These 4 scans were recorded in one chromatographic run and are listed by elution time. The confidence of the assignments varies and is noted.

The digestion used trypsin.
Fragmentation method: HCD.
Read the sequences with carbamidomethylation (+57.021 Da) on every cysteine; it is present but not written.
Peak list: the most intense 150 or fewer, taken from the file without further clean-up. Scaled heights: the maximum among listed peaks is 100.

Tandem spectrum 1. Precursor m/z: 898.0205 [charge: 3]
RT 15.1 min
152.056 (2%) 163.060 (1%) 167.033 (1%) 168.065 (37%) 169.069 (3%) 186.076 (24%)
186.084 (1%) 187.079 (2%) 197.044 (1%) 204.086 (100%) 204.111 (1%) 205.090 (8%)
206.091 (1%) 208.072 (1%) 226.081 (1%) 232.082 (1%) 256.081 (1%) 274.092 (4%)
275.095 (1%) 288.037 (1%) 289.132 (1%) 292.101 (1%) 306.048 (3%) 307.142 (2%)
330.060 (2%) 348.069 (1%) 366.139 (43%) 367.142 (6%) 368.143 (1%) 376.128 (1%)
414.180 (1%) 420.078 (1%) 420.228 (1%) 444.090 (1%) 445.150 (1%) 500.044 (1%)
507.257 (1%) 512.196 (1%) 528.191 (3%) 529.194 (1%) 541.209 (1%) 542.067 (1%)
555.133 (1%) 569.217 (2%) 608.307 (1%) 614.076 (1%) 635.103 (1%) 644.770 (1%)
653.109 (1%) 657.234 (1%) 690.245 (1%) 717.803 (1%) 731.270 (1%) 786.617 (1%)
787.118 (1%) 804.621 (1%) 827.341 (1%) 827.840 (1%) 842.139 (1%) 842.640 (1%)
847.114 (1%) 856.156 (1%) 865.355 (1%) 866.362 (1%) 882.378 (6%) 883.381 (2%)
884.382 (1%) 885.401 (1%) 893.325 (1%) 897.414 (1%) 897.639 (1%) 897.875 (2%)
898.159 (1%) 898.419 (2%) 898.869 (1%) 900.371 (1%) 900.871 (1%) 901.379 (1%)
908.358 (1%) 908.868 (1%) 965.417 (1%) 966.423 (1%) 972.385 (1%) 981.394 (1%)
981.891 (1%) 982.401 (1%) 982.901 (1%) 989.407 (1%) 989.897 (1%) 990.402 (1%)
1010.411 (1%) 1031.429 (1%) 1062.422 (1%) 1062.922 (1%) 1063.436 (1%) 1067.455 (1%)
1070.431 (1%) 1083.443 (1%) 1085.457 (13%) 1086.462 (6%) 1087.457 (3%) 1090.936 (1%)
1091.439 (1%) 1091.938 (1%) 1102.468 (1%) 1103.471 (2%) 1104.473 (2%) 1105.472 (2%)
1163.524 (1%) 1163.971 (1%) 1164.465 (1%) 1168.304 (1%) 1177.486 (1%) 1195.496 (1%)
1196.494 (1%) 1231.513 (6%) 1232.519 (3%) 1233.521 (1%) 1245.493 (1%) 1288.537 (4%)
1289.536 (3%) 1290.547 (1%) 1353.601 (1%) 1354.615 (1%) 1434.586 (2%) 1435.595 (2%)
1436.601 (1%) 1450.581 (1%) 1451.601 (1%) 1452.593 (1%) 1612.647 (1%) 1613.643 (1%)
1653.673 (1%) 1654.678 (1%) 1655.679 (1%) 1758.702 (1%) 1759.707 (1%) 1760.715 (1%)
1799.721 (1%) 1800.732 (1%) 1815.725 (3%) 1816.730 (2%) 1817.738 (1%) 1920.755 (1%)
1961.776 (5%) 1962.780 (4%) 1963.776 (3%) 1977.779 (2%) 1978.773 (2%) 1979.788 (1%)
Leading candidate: no reliable match

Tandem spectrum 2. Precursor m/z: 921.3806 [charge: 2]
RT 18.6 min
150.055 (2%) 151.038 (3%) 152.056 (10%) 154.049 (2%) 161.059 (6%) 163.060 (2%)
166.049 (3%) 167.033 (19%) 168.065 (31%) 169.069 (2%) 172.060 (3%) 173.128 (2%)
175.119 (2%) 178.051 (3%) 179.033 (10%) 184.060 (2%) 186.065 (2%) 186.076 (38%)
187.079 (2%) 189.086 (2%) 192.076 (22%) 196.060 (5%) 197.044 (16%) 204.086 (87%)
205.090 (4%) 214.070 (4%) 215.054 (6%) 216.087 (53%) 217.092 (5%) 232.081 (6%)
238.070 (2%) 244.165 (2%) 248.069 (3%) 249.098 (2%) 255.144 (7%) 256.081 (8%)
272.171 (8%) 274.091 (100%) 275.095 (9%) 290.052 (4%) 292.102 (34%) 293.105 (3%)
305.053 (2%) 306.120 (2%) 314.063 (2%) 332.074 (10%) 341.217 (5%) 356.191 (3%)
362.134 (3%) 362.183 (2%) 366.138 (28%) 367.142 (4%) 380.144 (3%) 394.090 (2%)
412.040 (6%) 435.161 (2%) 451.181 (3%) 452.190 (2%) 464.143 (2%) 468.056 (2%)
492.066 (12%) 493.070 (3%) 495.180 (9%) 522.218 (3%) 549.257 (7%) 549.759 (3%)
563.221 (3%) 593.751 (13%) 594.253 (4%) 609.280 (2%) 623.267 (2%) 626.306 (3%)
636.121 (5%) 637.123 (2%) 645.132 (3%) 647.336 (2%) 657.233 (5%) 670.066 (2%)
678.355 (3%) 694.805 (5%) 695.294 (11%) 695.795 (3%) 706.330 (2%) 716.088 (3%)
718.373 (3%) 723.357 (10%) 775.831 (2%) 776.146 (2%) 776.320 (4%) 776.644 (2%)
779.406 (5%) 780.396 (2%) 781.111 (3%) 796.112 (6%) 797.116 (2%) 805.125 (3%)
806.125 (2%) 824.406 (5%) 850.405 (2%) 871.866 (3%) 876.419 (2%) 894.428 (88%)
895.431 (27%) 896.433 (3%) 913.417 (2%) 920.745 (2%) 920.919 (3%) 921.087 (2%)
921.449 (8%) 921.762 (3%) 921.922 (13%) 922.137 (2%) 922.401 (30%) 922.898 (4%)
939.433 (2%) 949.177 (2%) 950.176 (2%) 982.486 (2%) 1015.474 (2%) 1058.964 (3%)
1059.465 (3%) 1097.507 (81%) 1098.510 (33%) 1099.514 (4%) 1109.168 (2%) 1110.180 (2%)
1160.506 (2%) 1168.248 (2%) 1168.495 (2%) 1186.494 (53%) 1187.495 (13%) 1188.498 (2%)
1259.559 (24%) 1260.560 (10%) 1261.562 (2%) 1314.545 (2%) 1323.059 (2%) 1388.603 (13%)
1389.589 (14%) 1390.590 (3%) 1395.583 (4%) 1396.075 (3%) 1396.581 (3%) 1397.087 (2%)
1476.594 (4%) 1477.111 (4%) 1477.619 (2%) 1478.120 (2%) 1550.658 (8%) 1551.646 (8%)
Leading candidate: DTYAATPR, carrying O-linked sugar of composition HexNAc1Hex1NeuAc2 (+947.323 Da) at an undetermined site (0.90)
Peak assignments: 274.091: oxonium NeuAc-H2O; 894.428: Y0; 204.086: oxonium HexNAc; 1097.507: Y1; 186.076: oxonium HexNAc-H2O; 292.102: oxonium NeuAc; 1098.510: Y1 13C; 168.065: oxonium HexNAc-2H2O; 366.138: oxonium HexHexNAc; 895.431: Y0 13C; 275.095: oxonium NeuAc-H2O 13C; 272.171: y2; 549.257: Y1++; 255.144: y2-NH3; 779.406: y7; 657.233: oxonium HexHexNAcNeuAc; 205.090: oxonium HexNAc 13C; 1099.514: Y1 13C2; 367.142: oxonium HexHexNAc 13C; 362.134: b3-H2O; 896.433: Y0 13C2; 451.181: b4; 549.759: Y1++ 13C; 380.144: b3; 678.355: y6; 522.218: b5; 356.191: y3-NH3; 293.105: oxonium NeuAc 13C; 175.119: y1; 187.079: oxonium HexNAc-H2O 13C; 169.069: oxonium HexNAc-2H2O 13C; 623.267: b6

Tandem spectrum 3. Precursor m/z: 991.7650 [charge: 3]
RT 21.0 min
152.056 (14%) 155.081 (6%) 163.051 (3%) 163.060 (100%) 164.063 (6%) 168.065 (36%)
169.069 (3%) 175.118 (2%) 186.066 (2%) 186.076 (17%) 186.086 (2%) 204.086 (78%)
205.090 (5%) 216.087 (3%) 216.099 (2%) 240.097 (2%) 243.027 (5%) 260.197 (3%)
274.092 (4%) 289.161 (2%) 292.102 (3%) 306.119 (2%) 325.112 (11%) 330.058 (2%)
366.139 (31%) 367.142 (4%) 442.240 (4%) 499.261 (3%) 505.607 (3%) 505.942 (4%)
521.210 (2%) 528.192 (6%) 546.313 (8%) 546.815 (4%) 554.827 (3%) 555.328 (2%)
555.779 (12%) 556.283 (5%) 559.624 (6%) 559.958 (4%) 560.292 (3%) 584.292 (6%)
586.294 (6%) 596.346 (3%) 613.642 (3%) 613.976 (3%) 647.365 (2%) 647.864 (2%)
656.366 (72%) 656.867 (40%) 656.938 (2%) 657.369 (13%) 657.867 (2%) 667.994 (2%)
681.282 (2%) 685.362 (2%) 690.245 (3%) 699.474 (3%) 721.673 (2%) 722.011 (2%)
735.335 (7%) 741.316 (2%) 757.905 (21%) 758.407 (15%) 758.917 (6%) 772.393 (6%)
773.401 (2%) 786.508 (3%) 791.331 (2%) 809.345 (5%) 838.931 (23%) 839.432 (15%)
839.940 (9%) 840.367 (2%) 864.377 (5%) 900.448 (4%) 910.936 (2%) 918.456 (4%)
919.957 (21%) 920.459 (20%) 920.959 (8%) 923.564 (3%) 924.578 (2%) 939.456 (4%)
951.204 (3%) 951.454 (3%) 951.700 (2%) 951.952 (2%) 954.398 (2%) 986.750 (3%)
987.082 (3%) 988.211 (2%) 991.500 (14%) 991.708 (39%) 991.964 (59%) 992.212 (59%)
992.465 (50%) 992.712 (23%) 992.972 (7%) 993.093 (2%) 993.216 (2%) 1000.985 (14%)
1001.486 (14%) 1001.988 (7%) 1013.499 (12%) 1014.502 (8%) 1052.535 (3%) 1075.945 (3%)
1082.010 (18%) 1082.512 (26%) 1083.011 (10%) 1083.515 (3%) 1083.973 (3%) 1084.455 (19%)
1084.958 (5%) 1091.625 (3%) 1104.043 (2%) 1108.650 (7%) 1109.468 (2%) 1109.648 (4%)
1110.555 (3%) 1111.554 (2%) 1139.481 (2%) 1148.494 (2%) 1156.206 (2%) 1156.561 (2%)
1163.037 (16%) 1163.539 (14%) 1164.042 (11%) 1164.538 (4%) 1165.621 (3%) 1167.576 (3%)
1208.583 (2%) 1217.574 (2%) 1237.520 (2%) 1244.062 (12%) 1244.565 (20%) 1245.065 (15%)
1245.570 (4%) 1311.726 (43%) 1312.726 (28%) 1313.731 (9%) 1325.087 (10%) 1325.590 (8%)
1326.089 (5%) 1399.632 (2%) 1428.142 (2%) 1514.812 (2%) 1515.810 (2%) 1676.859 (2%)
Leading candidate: ANHSGAVVLLK plus an N-glycan near 1865 Da; its composition is open (0.90)
Peak assignments: 204.086: oxonium HexNAc; 656.366: Y1++; 1311.726: Y1; 656.867: Y1++ 13C; 168.065: oxonium HexNAc-2H2O; 366.139: oxonium HexHexNAc; 1312.726: Y1 13C; 838.931: Y3++; 757.905: Y2++; 919.957: Y4++; 920.459: Y4++ 13C; 186.076: oxonium HexNAc-H2O; 839.432: Y3++ 13C; 758.407: Y2++ 13C; 1000.985: Y5++; 1001.486: Y5++ 13C; 657.369: Y1++ 13C2; 1313.731: Y1 13C2; 839.940: Y3++ 13C2; 920.959: Y4++ 13C2; 1001.988: Y5++ 13C2; 1108.650: Y0; 559.624: Y3+++; 528.192: oxonium Hex2HexNAc; 205.090: oxonium HexNAc 13C; 559.958: Y3+++ 13C; 1109.648: Y0 13C; 367.142: oxonium HexHexNAc 13C; 505.942: Y2+++ 13C; 699.474: y7; 923.564: y9; 505.607: Y2+++; 786.508: y8; 554.827: Y0++; 613.642: Y4+++; 260.197: y2; 169.069: oxonium HexNAc-2H2O 13C; 613.976: Y4+++ 13C; 560.292: Y3+++ 13C2; 521.210: b6-NH3; 555.328: Y0++ 13C; 306.119: b3-NH3; 657.867: Y1++ 13C3; 186.086: b2; 1676.859: Y3; 1515.810: Y2 13C; 1514.812: Y2; 216.099: internal SGA

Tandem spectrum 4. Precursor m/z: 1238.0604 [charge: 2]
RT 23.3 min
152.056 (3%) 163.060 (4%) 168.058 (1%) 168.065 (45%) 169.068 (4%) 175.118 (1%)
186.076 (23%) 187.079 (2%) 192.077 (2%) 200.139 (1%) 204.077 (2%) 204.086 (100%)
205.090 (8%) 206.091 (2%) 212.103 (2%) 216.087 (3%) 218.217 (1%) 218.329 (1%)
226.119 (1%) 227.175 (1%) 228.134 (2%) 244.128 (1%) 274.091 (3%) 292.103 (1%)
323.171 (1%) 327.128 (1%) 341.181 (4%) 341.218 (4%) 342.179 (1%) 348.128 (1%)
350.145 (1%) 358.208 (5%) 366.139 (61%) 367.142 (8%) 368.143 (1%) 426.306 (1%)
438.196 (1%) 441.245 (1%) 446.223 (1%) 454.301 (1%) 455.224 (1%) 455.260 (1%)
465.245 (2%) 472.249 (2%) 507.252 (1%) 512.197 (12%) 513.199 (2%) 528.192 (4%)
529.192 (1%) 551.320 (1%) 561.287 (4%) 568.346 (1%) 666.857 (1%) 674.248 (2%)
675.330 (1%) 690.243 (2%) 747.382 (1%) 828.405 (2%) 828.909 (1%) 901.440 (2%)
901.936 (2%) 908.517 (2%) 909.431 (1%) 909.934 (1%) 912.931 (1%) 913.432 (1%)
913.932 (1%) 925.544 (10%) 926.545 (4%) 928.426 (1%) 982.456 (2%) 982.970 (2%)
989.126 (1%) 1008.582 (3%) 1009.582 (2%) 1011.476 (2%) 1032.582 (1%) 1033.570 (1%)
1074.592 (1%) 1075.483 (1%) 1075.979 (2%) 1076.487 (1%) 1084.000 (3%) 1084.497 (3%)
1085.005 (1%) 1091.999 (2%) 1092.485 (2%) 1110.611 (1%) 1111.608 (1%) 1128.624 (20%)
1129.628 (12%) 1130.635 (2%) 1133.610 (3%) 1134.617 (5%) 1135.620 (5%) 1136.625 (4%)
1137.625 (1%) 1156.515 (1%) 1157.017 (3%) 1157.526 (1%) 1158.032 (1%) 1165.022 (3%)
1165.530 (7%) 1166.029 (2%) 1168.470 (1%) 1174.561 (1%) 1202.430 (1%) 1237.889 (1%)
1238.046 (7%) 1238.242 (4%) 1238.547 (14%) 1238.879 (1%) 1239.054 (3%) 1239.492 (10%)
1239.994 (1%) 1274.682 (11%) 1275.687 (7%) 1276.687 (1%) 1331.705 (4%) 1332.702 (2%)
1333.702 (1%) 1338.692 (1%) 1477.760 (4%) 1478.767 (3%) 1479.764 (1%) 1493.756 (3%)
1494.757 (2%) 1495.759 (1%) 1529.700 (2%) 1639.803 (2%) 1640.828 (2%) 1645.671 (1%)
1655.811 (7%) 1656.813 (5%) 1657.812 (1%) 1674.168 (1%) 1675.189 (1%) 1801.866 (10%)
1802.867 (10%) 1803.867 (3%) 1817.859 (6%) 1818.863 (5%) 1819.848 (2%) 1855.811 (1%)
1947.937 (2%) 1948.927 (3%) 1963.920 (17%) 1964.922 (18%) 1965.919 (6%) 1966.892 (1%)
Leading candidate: LLNINPNK with an N-glycan of about 1550 Da, composition not settled (0.90)
Peak assignments: 204.086: oxonium HexNAc; 366.139: oxonium HexHexNAc; 168.065: oxonium HexNAc-2H2O; 186.076: oxonium HexNAc-H2O; 1128.624: Y1; 1129.628: Y1 13C; 512.197: oxonium HexHexNAcFuc; 1274.682: Y1+Fuc; 925.544: Y0; 367.142: oxonium HexHexNAc 13C; 205.090: oxonium HexNAc 13C; 1275.687: Y1+Fuc 13C; 1655.811: Y4; 1817.859: Y5; 1656.813: Y4 13C; 1818.863: Y5 13C; 358.208: y3; 528.192: oxonium Hex2HexNAc; 1331.705: Y2; 341.181: y3-NH3; 341.218: b3; 926.545: Y0 13C; 1477.760: Y2+Fuc; 169.068: oxonium HexNAc-2H2O 13C; 1493.756: Y3; 1478.767: Y2+Fuc 13C; 1332.702: Y2 13C; 187.079: oxonium HexNAc-H2O 13C; 1494.757: Y3 13C; 513.199: oxonium HexHexNAcFuc 13C; 1130.635: Y1 13C2; 228.134: internal LN; 212.103: internal NP; 828.405: Y4++; 472.249: y4; 206.091: oxonium HexNAc 13C2; 909.431: Y5++; 455.224: y4-NH3; 200.139: internal LN-CO; 1657.812: Y4 13C2; 529.192: oxonium Hex2HexNAc 13C; 368.143: oxonium HexHexNAc 13C2; 1276.687: Y1+Fuc 13C2; 454.301: b4; 342.179: internal NIN; 227.175: b2; 828.909: Y4++ 13C; 426.306: a4; 909.934: Y5++ 13C; 455.260: internal LNIN; 1333.702: Y2 13C2; 1479.764: Y2+Fuc 13C2; 1495.759: Y3 13C2